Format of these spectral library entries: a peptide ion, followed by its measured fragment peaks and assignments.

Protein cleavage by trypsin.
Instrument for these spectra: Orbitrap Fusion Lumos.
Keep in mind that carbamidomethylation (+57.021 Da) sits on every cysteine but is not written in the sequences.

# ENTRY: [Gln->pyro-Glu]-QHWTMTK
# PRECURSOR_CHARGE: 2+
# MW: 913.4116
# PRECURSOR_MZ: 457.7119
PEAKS
248.114 [100]
249.097 [91] b2
147.113 [70] y1
221.103 [66] a2
129.102 [66] y1-H2O
220.119 [64]
248.159 [60] y2
130.086 [50] y1-NH3
536.226 [42] b4
666.331 [39] y5
480.249 [34] y4
535.241 [34]
110.071 [32] imm. H
379.200 [30] y3
518.209 [27] b4-H2O
517.230 [26]
749.319 [25]
434.191 [24]
435.176 [22] b3
895.417 [22]
230.149 [18] y2-H2O
159.091 [14] imm. W
136.076 [14]
104.052 [13] imm. M
407.176 [13] a3
130.065 [12]
491.212 [10]
638.286 [10]
268.124 [9]
622.260 [9]
288.135 [8] int. WT
233.096 [8] int. TM
419.172 [7] int. WTM
334.141 [6] b5 2+
402.197 [6] y6 2+
176.081 [6]
401.159 [6]
649.265 [6] b5-H2O
767.338 [6]
479.249 [6]
Estimated confidence: very strong

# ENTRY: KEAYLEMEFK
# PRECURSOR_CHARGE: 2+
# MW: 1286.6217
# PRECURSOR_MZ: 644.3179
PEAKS
129.102 [100] y1-H2O
1030.487 [65] y8
294.181 [56] y2
1159.528 [46] y9
416.261 [31]
147.113 [30] y1
959.454 [26] y7
136.075 [26] imm. Y
120.081 [23] imm. F
683.305 [22] y5
554.265 [22] y4
240.134 [21] b2-H2O
796.391 [16] y6
130.086 [15] y1-NH3
299.172 [15]
994.454 [14] b8
351.138 [13]
258.144 [13] b2
261.090 [12] int. EM
207.113 [12] int. AY-CO
423.223 [12] y3
280.102 [11]
665.296 [10] y5-H2O
406.196 [10] y3-NH3
635.808 [9] precursor-NH3 2+
737.312 [9]
178.191 [9]
110.071 [9]
734.370 [9] b6
503.217 [9] int. LEME
865.411 [9] b7
477.238 [8]
235.108 [8] int. AY
606.279 [8]
175.119 [8]
213.123 [8]
405.214 [8] y3-H2O
311.173 [8] b3-H2O
199.143 [8]
222.123 [8]
Estimated confidence: very strong

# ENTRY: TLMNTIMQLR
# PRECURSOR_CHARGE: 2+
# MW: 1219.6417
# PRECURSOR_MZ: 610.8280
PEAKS
187.144 [100] a2
175.119 [98] y1
1006.516 [94] y8
594.397 [92]
324.228 [74]
875.475 [72] y7
244.165 [71]
104.053 [71] imm. M
211.144 [55]
975.515 [45]
1090.537 [42]
215.139 [41] b2
547.302 [39] y4
384.260 [36]
761.431 [33] y6
660.385 [31] y5
247.074 [30]
201.069 [27]
714.407 [26]
357.250 [25]
437.312 [25]
219.080 [25]
183.149 [22]
271.177 [22] y2-NH3
593.412 [20]
599.379 [19]
174.058 [17]
989.494 [17] y8-NH3
486.293 [15]
288.203 [15] y2
619.271 [14]
120.081 [14]
858.456 [13] y7-NH3
377.144 [13]
734.296 [13]
227.176 [12]
861.469 [12]
147.113 [11]
551.391 [11]
409.318 [10]
Estimated confidence: very strong

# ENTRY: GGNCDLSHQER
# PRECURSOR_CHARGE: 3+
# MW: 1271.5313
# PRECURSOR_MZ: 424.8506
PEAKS
656.308 [100] y5
569.278 [75] y4
769.394 [49] y6
432.219 [41] y3
110.071 [25] imm. H
251.150 [24]
599.330 [23]
115.050 [21] b2
235.118 [20]
166.061 [17]
175.119 [16] y1
884.417 [14] y7
276.064 [13] int. CD
234.123 [13]
304.161 [12] y2
201.123 [11] int. LS
282.071 [11]
1044.453 [11] y8
365.217 [10]
1027.424 [10] y8-NH3
223.155 [10]
133.043 [9] imm. C(cam)
172.071 [9] int. GN
1124.452 [8]
415.193 [7] y3-NH3
225.098 [7] int. SH
866.404 [7] y7-H2O
127.050 [6]
178.133 [6]
1142.473 [6]
382.186 [6]
639.287 [6] y5-NH3
339.093 [6]
384.166 [5]
230.059 [5]
132.077 [5]
155.045 [5]
571.228 [5]
224.066 [5]
779.377 [5]
Estimated confidence: very strong

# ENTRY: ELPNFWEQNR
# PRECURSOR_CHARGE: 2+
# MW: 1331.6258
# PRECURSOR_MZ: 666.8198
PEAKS
1090.507 [100] y8
879.409 [46] y6
732.341 [45] y5
993.452 [38] y7
212.103 [34] int. PN
215.139 [28] a2
1073.479 [15] y8-NH3
417.220 [13] y3
359.170 [13] int. PNF
500.228 [10]
528.238 [7]
976.422 [7] y7-NH3
184.108 [6] int. PN-CO
197.128 [6]
547.265 [4]
1004.420 [4]
175.119 [4] y1
289.162 [4] y2
167.081 [4]
243.134 [4] b2
387.187 [3]
314.149 [3]
159.091 [3] imm. W
331.176 [3]
715.315 [3] y5-NH3
400.193 [3] y3-NH3
120.081 [2] imm. F
583.284 [2] b5-H2O
225.123 [2] b2-H2O
674.295 [2] int. PNFWE
234.124 [2]
517.256 [2]
316.150 [2]
862.390 [2] y6-NH3
553.248 [1]
272.134 [1] y2-NH3
334.152 [1] int. FW
1297.597 [1]
115.086 [1]
436.220 [1] b4-H2O
Estimated confidence: very strong